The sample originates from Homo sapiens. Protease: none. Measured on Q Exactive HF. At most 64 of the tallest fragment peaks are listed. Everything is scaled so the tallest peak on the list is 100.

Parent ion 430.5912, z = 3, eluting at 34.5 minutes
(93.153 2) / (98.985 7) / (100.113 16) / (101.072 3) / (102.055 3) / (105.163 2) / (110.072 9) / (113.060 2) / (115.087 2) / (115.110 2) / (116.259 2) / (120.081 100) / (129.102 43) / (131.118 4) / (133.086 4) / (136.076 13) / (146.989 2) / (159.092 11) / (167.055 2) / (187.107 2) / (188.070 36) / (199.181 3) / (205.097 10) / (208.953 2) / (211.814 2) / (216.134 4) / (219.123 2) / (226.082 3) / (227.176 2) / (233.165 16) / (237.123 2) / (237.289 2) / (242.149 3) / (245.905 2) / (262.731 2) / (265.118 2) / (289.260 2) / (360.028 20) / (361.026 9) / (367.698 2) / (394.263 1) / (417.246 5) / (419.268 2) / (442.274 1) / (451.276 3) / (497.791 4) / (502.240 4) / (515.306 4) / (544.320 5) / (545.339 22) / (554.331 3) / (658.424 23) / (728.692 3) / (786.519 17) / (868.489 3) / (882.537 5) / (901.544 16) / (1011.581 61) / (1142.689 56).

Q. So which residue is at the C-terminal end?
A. That is glutamate (E).

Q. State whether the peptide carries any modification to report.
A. Modifications to report: none.

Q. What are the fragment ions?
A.
| m/z | ion |
|---|---|
| 101.072 | immonium Q |
| 102.055 | immonium E |
| 120.081 | immonium F |
| 233.165 | a2 |
| 242.149 | int LQ |
| 417.246 | y3 |
| 442.274 | y7-H2O++ |
| 451.276 | y7++ |
| 545.339 | y4 |
| 658.424 | y5 |
| 786.519 | y6 |
| 901.544 | y7 |

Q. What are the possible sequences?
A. FLQDKLKRLE
Match probability: 99%